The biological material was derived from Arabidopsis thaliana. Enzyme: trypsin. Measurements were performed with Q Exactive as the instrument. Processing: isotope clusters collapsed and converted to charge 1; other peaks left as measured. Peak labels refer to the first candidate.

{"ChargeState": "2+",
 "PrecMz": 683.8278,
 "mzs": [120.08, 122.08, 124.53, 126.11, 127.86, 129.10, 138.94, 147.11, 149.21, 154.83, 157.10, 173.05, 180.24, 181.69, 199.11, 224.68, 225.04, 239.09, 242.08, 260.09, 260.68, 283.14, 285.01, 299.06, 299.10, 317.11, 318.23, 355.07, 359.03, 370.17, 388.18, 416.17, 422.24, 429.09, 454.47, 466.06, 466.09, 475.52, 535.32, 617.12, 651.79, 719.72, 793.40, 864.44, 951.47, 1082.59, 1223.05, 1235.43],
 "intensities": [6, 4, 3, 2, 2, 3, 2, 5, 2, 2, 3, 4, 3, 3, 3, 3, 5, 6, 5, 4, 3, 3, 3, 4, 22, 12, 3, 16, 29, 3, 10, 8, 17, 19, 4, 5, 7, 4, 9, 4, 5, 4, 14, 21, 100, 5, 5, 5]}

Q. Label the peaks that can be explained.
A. 147.11 (y1), 422.24 (y3), 535.32 (y4), 793.40 (y6), 864.44 (y7), 951.47 (y8), 173.05 (b2), 260.09 (b3), 317.11 (b4), 416.17 (b5), 129.10 (y1-H2O), 242.08 (b3-H2O), 299.10 (b4-H2O), 388.18 (a5), 157.10 (int GV), 120.08 (immonium F)

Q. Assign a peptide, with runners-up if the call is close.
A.
#1 GDSGVSAEEIFQK [confident]

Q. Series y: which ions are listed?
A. y1, y3, y4, y6, y7 and y8.

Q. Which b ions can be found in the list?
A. b2, b3, b4 and b5.